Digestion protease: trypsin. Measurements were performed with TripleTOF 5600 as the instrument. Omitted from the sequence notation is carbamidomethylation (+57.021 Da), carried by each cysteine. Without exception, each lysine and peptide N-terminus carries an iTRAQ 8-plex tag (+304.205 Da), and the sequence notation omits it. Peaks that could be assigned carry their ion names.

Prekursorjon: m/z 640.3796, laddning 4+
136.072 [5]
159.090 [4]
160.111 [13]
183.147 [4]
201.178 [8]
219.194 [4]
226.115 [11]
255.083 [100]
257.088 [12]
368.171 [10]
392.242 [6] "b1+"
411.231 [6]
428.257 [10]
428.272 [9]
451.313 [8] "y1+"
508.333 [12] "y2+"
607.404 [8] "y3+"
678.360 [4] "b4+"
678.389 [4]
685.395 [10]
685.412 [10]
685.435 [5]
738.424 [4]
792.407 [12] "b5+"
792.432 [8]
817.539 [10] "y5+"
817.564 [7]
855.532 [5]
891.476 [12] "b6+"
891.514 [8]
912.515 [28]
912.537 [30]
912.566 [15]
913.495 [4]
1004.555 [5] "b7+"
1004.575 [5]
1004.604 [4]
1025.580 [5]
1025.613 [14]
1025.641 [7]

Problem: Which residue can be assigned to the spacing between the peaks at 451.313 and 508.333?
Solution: The separation is 57.020, consistent with glycine (G) at residue mass 57.021.

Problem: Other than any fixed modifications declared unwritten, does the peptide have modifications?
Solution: The answer is no.

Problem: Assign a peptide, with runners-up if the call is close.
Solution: SASQNVIPQLQSALPLVGK, 0.99

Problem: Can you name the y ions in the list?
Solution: y1, y2, y3 and y5.

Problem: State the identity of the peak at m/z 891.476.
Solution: The peak at m/z 891.476 is assigned to b6+, which represents the first 6 residues (SASQNV), charge 1+.

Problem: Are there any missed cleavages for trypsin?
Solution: No site was missed.

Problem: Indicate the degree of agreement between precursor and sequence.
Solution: Computed m/z 640.3836, giving -6.2 ppm error.